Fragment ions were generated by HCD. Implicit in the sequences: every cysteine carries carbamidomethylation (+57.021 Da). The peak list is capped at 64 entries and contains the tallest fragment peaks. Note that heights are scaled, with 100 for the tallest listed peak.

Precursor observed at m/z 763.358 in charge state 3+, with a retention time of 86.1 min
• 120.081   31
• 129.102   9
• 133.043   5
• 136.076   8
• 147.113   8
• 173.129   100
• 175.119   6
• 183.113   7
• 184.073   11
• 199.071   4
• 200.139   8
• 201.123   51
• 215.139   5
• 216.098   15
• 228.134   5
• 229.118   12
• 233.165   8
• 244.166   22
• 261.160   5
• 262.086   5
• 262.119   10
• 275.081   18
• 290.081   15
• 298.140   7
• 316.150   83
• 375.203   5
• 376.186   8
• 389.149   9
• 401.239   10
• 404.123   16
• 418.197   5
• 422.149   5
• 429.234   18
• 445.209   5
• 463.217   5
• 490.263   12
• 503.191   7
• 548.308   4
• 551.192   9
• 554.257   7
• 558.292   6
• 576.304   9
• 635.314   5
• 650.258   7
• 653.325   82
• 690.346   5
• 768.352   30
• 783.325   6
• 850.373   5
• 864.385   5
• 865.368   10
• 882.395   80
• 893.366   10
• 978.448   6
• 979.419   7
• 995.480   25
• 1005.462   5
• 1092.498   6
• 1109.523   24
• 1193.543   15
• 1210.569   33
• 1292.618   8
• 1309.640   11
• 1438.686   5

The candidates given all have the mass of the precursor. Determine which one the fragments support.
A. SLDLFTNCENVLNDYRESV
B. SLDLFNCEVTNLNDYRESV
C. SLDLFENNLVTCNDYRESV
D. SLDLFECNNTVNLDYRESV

The answer is B, SLDLFNCEVTNLNDYRESV. How many b and y ions does each candidate match? 9 for A, 16 for B, 8 for C and 11 for D.

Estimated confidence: high
Fragment matches:
  120.081 immonium F
  133.043 immonium C(cam)
  136.076 immonium Y
  173.129 a2
  183.113 b2-H2O
  200.139 NL-CO internal
  201.123 b2
  216.098 TN internal
  228.134 NL internal
  229.118 LD internal
  233.165 LF-CO internal
  261.160 LF internal
  262.086 CE-CO internal
  262.119 FN internal
  275.081 NC internal
  290.081 CE internal
  298.140 b3-H2O
  316.150 b3
  375.203 LFN internal
  376.186 DLF internal
  389.149 CEV internal
  401.239 a4
  404.123 NCE internal
  422.149 FNC internal
  429.234 b4
  490.263 y4
  503.191 NCEV internal
  548.308 a5
  551.192 FNCE internal
  558.292 b5-H2O
  576.304 b5
  635.314 y5-H2O
  653.325 y5
  690.346 b6
  768.352 y6
  850.373 b7
  864.385 y7-H2O
  865.368 y7-NH3
  882.395 y7
  978.448 y8-NH3
  979.419 b8
  995.480 y8
  1092.498 y9-NH3
  1109.523 y9
  1193.543 y10-NH3
  1210.569 y10
  1292.618 y11-NH3
  1309.640 y11
  1438.686 y12